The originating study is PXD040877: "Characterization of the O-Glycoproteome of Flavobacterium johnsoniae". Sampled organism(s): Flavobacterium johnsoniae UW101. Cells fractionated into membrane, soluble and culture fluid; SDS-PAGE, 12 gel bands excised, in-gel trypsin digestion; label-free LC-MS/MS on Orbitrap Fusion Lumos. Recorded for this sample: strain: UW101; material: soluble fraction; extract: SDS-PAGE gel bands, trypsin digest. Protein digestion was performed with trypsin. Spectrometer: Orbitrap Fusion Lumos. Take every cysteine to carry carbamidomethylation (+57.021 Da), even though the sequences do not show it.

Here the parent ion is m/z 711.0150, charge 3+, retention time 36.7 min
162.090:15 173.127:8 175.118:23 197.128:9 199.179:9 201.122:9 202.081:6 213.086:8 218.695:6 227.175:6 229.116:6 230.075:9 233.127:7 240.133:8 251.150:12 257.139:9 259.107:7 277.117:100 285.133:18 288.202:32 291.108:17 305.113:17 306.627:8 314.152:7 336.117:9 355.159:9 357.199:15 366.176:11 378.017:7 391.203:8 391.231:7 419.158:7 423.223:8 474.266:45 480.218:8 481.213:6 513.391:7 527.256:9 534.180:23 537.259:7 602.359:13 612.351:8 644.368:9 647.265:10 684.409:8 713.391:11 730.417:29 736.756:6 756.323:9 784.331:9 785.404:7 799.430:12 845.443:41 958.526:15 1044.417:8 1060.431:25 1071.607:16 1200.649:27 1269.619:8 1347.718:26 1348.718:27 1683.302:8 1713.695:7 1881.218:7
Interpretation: [Delta:H(2)C(2)]-DYNDIHFELIDQKGEIR 90%
Modified residues: an acetaldehyde adduct on the N-terminus; Theoretical neutral mass: 2130.0382 Da; Share of listed intensity explained: 73%; Protein: 4Fe-4S ferredoxin, iron-sulfur binding domain protein (Fjoh_2539, A5FGW2); Neutral mass: 2130.023 Da; Order not fixed by the main ion series: D1-Y2, G14-E15
Labelled peaks: 175.12 [y1]; 199.18 [internal-LI-28]; 201.12 [internal-DI-28]; 202.08 [internal-ND-28]; 227.18 [internal-LI]; 229.12 [internal-DI]; 230.08 [internal-ND]; 251.15 [internal-IH]; 257.14 [internal-HF-28]; 277.12 [a2]; 285.13 [internal-HF]; 288.20 [y2]; 305.11 [b2]; 357.20 [y6-17(2+)]; 366.18 [internal-DIH]; 419.16 [b3]; 423.22 [y7(2+)]; 474.27 [y4]; 480.22 [internal-NDIH]; 527.26 [internal-IHFE]; 534.18 [b4]; 602.36 [y5]; 647.27 [b5]; 713.39 [y6-17]; 730.42 [y6]; 756.32 [a6]; 784.33 [b6]; 799.43 [y13(2+)]; 845.44 [y7]; 958.53 [y8]; 1060.43 [b8]; 1071.61 [y9]; 1200.65 [y10]; 1347.72 [y11]; 1348.72 [y11 iso1]